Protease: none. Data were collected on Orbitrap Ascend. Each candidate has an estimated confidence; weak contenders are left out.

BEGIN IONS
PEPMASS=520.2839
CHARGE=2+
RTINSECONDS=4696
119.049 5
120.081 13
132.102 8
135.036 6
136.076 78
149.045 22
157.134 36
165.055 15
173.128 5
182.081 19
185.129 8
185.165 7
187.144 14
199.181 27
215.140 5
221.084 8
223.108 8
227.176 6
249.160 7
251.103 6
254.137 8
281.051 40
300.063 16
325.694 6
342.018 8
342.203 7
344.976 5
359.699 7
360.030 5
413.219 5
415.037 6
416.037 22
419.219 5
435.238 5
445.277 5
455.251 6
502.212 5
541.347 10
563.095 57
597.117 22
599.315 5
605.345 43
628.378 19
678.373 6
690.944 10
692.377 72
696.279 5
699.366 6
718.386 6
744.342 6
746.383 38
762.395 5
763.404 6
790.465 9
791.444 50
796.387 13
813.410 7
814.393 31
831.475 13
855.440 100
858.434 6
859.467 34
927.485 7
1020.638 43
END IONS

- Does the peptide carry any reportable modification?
  Yes. The peptide carries the following: oxidation on M7.

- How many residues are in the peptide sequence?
  The peptide has 9 residues.

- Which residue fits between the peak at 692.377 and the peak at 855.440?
  The two peaks differ by 163.063; this matches tyrosine (Y), residue mass 163.063.

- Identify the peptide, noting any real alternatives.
    ALYSGLM[Oxidation]RL | near certain, 99%

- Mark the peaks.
  y1 (132.102); imm Y (136.076); a2 (157.134); b2 (185.129); y7-H2O++ (419.219); y3 (435.238); y5-CH4SO (541.347); y5 (605.345); y6-CH4SO (628.378); y6 (692.377); y7-CH4SO (791.444); y7 (855.440)

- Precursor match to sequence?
  Theoretical m/z 520.2839; mass error 0.0 ppm.

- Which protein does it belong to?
  Cytochrome P450 2S1 (CYP2S1, Q96SQ9), residues 52 to 60.